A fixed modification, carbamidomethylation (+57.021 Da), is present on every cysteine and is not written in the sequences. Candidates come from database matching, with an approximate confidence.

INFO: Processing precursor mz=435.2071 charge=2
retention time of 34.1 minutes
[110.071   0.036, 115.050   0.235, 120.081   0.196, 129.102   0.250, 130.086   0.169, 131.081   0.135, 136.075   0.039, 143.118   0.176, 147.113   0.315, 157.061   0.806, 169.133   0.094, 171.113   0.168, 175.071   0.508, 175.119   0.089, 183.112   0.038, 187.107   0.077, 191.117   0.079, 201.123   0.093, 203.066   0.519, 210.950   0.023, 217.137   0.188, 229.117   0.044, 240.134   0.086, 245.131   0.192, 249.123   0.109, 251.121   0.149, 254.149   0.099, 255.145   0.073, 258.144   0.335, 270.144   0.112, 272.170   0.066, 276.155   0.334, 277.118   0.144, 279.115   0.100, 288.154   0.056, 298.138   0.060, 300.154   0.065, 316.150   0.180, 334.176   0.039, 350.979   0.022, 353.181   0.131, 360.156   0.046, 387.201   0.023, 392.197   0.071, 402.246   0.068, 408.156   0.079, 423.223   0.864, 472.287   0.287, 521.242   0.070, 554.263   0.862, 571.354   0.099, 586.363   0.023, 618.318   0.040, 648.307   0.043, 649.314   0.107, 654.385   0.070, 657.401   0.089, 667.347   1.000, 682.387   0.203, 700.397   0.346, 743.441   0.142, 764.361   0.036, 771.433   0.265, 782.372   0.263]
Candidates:
1. SDLMFEK (confidence 99%)
Molecular formula: C38H60N8O13S
Monoisotopic mass: 868.4001 Da
Intensity explained: 62%
Bond coverage: 6 of 6
From protein: Acetylcholine receptor subunit delta (CHRND, Q07001)
Position in protein: 397-403
Species: Homo sapiens
Neutral mass: 868.400 Da
Order taken from the database: none
Identified fragments: 147.113 (y1); 276.155 (y2); 423.223 (y3); 554.263 (y4); 667.347 (y5); 334.176 (y5 2+); 782.372 (y6); 203.066 (b2); 316.150 (b3); 129.102 (y1-H2O); 130.086 (y1-NH3); 258.144 (y2-H2O); 764.361 (y6-H2O); 298.138 (b3-H2O); 175.071 (a2); 288.154 (a3); 201.123 (internal-DL-CO); 217.137 (internal-LM-CO); 229.117 (internal-DL); 245.131 (internal-LM); 249.123 (internal-FE-CO); 251.121 (internal-MF-CO); 277.118 (internal-FE); 279.115 (internal-MF); 360.156 (internal-DLM); 392.197 (internal-LMF); 408.156 (internal-MFE); 521.242 (internal-LMFE); 120.081 (Imm-F)

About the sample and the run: Sample from Homo sapiens. For digestion, trypsin was used. How were the ions fragmented? By HCD.